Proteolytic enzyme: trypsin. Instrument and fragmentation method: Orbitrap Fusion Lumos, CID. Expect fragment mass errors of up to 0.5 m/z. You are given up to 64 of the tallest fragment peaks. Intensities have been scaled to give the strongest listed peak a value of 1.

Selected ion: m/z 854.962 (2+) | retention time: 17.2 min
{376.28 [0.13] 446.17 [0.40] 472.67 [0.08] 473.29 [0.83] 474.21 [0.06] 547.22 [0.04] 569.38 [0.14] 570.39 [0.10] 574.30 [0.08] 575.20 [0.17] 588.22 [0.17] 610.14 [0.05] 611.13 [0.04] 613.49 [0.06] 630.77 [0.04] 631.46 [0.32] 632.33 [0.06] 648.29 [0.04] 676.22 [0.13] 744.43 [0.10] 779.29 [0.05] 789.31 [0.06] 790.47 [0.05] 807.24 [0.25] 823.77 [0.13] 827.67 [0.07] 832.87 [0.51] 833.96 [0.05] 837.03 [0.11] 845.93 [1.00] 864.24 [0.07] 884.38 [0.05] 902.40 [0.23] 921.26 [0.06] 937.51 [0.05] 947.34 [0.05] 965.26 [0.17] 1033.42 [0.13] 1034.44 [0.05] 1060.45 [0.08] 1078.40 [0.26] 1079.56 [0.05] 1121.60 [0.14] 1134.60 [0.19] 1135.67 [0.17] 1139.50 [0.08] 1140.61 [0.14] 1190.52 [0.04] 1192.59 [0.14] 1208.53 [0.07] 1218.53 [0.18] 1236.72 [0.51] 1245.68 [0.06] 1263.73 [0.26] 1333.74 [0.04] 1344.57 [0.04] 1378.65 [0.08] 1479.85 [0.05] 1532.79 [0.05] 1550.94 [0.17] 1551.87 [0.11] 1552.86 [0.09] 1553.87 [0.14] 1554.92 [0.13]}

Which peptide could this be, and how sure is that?
[+229.1629]-TDETMGTLGTPK[+229.1629] - firm

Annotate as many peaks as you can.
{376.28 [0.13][y1] 446.17 [0.40][b2] 472.67 [0.08][?] 473.29 [0.83][y2] 474.21 [0.06][y2 13C] 547.22 [0.04][a3] 569.38 [0.14][?] 570.39 [0.10][?] 574.30 [0.08][y3] 575.20 [0.17][b3] 588.22 [0.17][?] 610.14 [0.05][?] 611.13 [0.04][?] 613.49 [0.06][?] 630.77 [0.04][?] 631.46 [0.32][y4] 632.33 [0.06][?] 648.29 [0.04][a4] 676.22 [0.13][b4] 744.43 [0.10][y5] 779.29 [0.05][a5] 789.31 [0.06][b5-18] 790.47 [0.05][?] 807.24 [0.25][b5] 823.77 [0.13][?] 827.67 [0.07][?] 832.87 [0.51][?] 833.96 [0.05][?] 837.03 [0.11][?] 845.93 [1.00][parent-18(2+)] 864.24 [0.07][b6] 884.38 [0.05][y7-18] 902.40 [0.23][y7] 921.26 [0.06][?] 937.51 [0.05][a7] 947.34 [0.05][b7-18] 965.26 [0.17][b7] 1033.42 [0.13][y8] 1034.44 [0.05][y8 13C] 1060.45 [0.08][b8-18] 1078.40 [0.26][b8] 1079.56 [0.05][b8 13C] 1121.60 [0.14][?] 1134.60 [0.19][y9] 1135.67 [0.17][y9 13C] 1139.50 [0.08][?] 1140.61 [0.14][?] 1190.52 [0.04][?] 1192.59 [0.14][?] 1208.53 [0.07][a10] 1218.53 [0.18][b10-18] 1236.72 [0.51][b10] 1245.68 [0.06][y10-18] 1263.73 [0.26][y10] 1333.74 [0.04][b11] 1344.57 [0.04][?] 1378.65 [0.08][y11] 1479.85 [0.05][?] 1532.79 [0.05][?] 1550.94 [0.17][?] 1551.87 [0.11][?] 1552.86 [0.09][?] 1553.87 [0.14][?] 1554.92 [0.13][?]}

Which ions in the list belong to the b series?
b2, b3, b4, b5, b6, b7, b8, b10 and b11.

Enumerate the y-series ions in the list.
y1, y2, y3, y4, y5, y7, y8, y9, y10 and y11.